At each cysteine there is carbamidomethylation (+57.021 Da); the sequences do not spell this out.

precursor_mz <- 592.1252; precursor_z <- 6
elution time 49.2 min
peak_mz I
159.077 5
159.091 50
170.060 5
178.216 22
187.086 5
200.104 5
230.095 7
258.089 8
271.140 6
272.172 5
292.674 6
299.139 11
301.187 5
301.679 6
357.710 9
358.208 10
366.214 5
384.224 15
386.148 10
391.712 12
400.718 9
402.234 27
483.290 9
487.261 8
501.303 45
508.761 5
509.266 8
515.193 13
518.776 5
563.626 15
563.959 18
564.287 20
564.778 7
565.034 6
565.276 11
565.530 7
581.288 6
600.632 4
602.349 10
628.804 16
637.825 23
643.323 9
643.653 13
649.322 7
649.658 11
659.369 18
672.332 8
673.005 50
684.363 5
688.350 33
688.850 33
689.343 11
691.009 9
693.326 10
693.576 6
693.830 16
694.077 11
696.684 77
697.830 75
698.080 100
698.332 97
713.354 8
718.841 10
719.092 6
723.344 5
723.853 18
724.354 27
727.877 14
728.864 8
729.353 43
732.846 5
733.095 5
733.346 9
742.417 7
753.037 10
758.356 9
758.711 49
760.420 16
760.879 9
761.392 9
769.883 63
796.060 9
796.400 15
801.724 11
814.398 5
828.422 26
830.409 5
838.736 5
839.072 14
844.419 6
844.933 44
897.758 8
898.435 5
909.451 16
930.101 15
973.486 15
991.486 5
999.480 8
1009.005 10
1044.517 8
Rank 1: KATTVTGTPCQEWAAQEPHSHRIFTPETNPR
Chance of being right: 0.99
Alternatives: none
Calculated mass: 3546.7062 Da
Precursor mass error: +0.4 ppm
Explained intensity: 42%
Backbone bonds with an ion: 22 of 30
Protein match: Plasminogen (PLG, P12545)
Residues whose order the peaks leave open: K1-T3, H21-F24, P26-E27, T28-N29, P30-R31
Ion assignments:
| m/z | ion |
|---|---|
| 159.091 | immonium W |
| 271.140 | internal AAQ |
| 272.172 | y2 |
| 292.674 | b6-H2O(2+) |
| 301.187 | b3 |
| 301.679 | b6(2+) |
| 384.224 | b4-H2O |
| 386.148 | internal PCQ |
| 402.234 | b4 |
| 483.290 | b5-H2O |
| 487.261 | y4 |
| 501.303 | b5 |
| 515.193 | internal PCQE |
| 563.626 | y14(3+) |
| 563.959 | y14(3+) M+1 |
| 564.778 | b11-NH3(2+) |
| 602.349 | b6 |
| 628.804 | b12-H2O(2+) |
| 649.322 | y16(3+) |
| 649.658 | y16(3+) M+1 |
| 659.369 | b7 |
| 673.005 | y17(3+) |
| 684.363 | y11(2+) |
| 696.684 | y18(3+) |
| 713.354 | y6 |
| 727.877 | y12(2+) |
| 742.417 | b8-H2O |
| 758.711 | y19(3+) |
| 760.420 | b8 |
| 796.400 | y13(2+) |
| 801.724 | y20(3+) |
| 814.398 | y7 |
| 844.419 | y21(3+) |
| 844.933 | y14(2+) |
| 897.758 | y22(3+) |
| 909.451 | y15(2+) |
| 930.101 | y23(3+) |
| 973.486 | y16(2+) |
| 999.480 | b10-H2O |
| 1009.005 | y17(2+) |
| 1044.517 | y18(2+) |
Likely co-fragmented peptide: LRTEGDGVYTLNNEKQWTNK [z=4] - b6 672.332, b7 729.353, b8 828.422, b9 991.486

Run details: The biological source of the sample is Macaca mulatta. Conditions of this sample: material: depleted plasma; health: cortical injury of primary motor cortex; time: 14 days after injury (before second infusion). The proteins had been digested by trypsin. Measured on Orbitrap Fusion Lumos (HCD).